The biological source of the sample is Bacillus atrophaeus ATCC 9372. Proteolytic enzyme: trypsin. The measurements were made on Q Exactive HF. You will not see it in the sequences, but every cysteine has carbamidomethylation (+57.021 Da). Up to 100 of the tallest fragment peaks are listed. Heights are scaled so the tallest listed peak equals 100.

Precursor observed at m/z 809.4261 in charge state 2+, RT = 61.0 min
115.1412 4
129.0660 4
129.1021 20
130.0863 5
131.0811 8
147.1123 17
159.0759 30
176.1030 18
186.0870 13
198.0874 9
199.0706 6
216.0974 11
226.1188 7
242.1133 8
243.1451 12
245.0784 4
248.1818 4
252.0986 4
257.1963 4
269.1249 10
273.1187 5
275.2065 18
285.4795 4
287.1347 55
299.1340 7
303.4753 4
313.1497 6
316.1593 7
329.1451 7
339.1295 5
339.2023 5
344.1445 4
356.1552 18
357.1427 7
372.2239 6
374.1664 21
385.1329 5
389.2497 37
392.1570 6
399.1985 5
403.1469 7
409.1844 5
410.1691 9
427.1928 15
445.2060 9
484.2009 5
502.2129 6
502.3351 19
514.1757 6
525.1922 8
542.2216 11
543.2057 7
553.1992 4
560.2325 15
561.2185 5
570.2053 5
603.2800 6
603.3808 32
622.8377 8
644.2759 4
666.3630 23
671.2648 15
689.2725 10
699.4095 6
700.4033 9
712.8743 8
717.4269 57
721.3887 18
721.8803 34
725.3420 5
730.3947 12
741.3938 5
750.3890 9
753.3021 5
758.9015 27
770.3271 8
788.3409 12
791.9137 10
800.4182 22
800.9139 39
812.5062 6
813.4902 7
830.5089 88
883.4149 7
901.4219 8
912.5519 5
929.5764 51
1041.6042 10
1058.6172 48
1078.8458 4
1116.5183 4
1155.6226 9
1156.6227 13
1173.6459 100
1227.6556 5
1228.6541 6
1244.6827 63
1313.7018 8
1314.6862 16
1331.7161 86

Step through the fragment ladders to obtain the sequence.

The 2+ precursor ion, m/z 809.4261, has neutral mass 1616.838 Da.

From a start of water plus a proton (19.018), the y ions read from the C-terminal end:
y1 147.1123: +128.0945 = K
y2 275.2065: +128.0942 = K
y3 389.2497: +114.0432 = N
y4 502.3351: +113.0854 = L/I
y5 603.3808: +101.0457 = T
y6 717.4269: +114.0461 = N
y7 830.5089: +113.0820 = L/I
y8 929.5764: +99.0675 = V
y9 1058.6172: +129.0408 = E
y10 1173.6459: +115.0287 = D
y11 1244.6827: +71.0368 = A
y12 1331.7161: +87.0334 = S
From: last y ion; to: whole peptide (MH+); difference: 286.13 = an unresolved gap

Start at 1.007 (a proton) and follow the b series from the N-terminus:
b2 159.0759: +158.0686 = a mass that would fit A + S, or G + T
b3 287.1347: +128.0588 = Q
b4 374.1664: +87.0317 = S
b5 445.2060: +71.0396 = A
b6 560.2325: +115.0265 = D
b7 689.2725: +129.0400 = E
b8 788.3409: +99.0684 = V
b9 901.4219: +113.0810 = L/I
b11 1116.5183: +215.0964 = a mass that would fit N + T, or Q + S

These steps get as far as [gap 158.0686]QSADEVLNTLNKK, leaving the gaps open. L = Leu or Ile.

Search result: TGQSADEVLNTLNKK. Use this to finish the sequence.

The gap of 158.0686 is TG, calculated 158.069.
The whole peptide comes to 1616.837 Da, against 1616.838 measured.

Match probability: 99%
Fragment annotation: y1-H2O at 129.1021 | y1-NH3 at 130.0863 | a2 at 131.0811 | y1 at 147.1123 | b2 at 159.0759 | internal GQ at 186.0870 | internal QS-H2O at 198.0874 | internal QS at 216.0974 | internal NK at 243.1451 | internal DE at 245.0784 | y2-H2O at 257.1963 | b3-H2O at 269.1249 | internal GQS at 273.1187 | y2 at 275.2065 | b3 at 287.1347 | internal DEV at 344.1445 | b4-H2O at 356.1552 | b4-NH3 at 357.1427 | y3-NH3 at 372.2239 | b4 at 374.1664 | y3 at 389.2497 | internal SADE at 403.1469 | b5-H2O at 427.1928 | b5 at 445.2060 | y4 at 502.3351 | b6-H2O at 542.2216 | b6-NH3 at 543.2057 | b6 at 560.2325 | y5 at 603.3808 | y11(2+) at 622.8377 | y12(2+) at 666.3630 | b7-H2O at 671.2648 | b7 at 689.2725 | y6-H2O at 699.4095 | y6-NH3 at 700.4033 | y6 at 717.4269 | y13-H2O(2+) at 721.3887 | y13-NH3(2+) at 721.8803 | y13(2+) at 730.3947 | y14-NH3(2+) at 750.3890 | y14(2+) at 758.9015 | b8-H2O at 770.3271 | b8 at 788.3409 | parent-H2O(2+) at 800.4182 | parent-NH3(2+) at 800.9139 | y7-H2O at 812.5062 | y7-NH3 at 813.4902 | y7 at 830.5089 | b9-H2O at 883.4149 | b9 at 901.4219 | y8-NH3 at 912.5519 | y8 at 929.5764 | y9 at 1058.6172 | b11 at 1116.5183 | y10-NH3 at 1156.6227 | y10 at 1173.6459 | y11-NH3 at 1227.6556 | y11-NH3 13C at 1228.6541 | y11 at 1244.6827 | y12-H2O at 1313.7018 | y12-NH3 at 1314.6862 | y12 at 1331.7161